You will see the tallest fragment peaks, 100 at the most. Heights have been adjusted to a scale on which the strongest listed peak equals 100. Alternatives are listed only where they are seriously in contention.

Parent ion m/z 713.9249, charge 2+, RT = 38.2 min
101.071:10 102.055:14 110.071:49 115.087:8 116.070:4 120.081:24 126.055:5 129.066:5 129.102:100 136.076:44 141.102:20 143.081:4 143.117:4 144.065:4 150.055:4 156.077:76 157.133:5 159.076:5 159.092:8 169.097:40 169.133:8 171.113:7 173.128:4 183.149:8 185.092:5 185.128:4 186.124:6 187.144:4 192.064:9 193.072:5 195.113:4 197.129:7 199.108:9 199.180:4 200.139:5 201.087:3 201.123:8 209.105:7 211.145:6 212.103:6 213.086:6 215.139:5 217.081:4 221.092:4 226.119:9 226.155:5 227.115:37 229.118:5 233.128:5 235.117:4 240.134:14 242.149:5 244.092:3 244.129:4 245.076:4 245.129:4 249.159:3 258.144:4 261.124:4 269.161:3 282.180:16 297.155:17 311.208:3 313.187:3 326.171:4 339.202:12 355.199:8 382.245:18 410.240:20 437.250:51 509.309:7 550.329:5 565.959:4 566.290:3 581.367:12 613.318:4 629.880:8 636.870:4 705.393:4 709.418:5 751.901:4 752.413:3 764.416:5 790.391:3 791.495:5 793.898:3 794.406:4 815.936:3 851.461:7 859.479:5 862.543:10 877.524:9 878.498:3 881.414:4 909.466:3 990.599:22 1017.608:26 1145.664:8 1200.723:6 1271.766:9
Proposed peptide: PALGAPEKLIPIAH
Chance of being right: 0.99
Next best: none close
Precursor mass error: +0.6 ppm | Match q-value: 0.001
Fragment annotation:
  101.071 internal GA-28
  102.055 Imm-E
  110.071 Imm-H
  129.066 internal GA
  141.102 a2
  143.117 internal LG-28
  156.077 y1
  157.133 internal AL-28
  169.097 b2
  171.113 internal LG
  183.149 internal IP-28
  185.128 internal AL
  209.105 y2-18
  211.145 internal IP
  226.119 internal GAP
  227.115 y2
  240.134 internal EK-18
  242.149 internal ALG
  258.144 internal EK
  282.180 b3
  311.208 a4
  313.187 internal ALGA
  339.202 b4
  355.199 internal PEK
  382.245 a5
  410.240 b5
  437.250 y4
  509.309 y9(2+)
  550.329 y5
  581.367 internal PEKLI
  629.880 y12(2+)
  877.524 b9
  990.599 b10
  1017.608 y9
  1145.664 y11
  1200.723 b12
  1271.766 b13

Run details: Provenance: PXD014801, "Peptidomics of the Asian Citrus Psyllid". The biological source of the sample is Diaphorina citri. Proteolytic digestion was not part of the sample preparation. Measurements were performed with Orbitrap Fusion Lumos as the instrument.